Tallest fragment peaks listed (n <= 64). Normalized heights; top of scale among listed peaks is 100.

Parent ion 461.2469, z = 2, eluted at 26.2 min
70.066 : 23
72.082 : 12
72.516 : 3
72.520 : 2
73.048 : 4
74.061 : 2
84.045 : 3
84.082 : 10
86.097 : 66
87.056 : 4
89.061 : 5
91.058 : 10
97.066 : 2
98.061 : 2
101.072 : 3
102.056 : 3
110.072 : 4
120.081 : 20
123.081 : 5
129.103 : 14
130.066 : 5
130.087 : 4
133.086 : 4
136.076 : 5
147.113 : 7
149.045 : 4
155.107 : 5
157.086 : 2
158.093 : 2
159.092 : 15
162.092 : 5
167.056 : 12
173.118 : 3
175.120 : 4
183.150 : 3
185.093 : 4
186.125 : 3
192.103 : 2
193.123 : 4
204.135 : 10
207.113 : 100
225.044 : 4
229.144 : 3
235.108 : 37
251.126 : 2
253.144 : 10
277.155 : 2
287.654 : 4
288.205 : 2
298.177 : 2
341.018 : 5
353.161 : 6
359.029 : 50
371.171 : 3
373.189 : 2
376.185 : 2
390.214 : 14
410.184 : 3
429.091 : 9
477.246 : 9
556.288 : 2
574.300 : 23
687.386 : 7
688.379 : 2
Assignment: SFLPSWGK - 99%
Molecular formula: C45H64N10O11 | Theoretical neutral mass: 920.4756 Da | Precursor mass error: +4.0 ppm | Backbone bonds with an ion: 6 of 7 | Taxon: Nitrospira moscoviensis | Observed mass: 920.479 Da
What each peak is: 147.113 [y(1)+]; 204.135 [y(2)+]; 390.214 [y(3)+]; 477.246 [y(4)+]; 574.300 [y(5)+]; 287.654 [y(5)++]; 687.386 [y(6)+]; 235.108 [b(2)+]; 129.103 [y(1)-H2O+]; 130.087 [y(1)-NH3+]; 186.125 [y(2)-H2O+]; 373.189 [y(3)-NH3+]; 556.288 [y(5)-H2O+]; 207.113 [a(2)+]; 185.093 [PS internal]; 298.177 [LPS internal]; 353.161 [PSW-H2O internal]; 371.171 [PSW internal]; 70.066 [imm P]; 84.082 [imm K-NH3]; 86.097 [imm L/I]; 120.081 [imm F]; 159.092 [imm W]

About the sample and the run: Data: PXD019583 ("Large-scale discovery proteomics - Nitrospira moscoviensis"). Sampled organism(s): Nitrospira moscoviensis. Digestion: trypsin. Instrument = Q Exactive.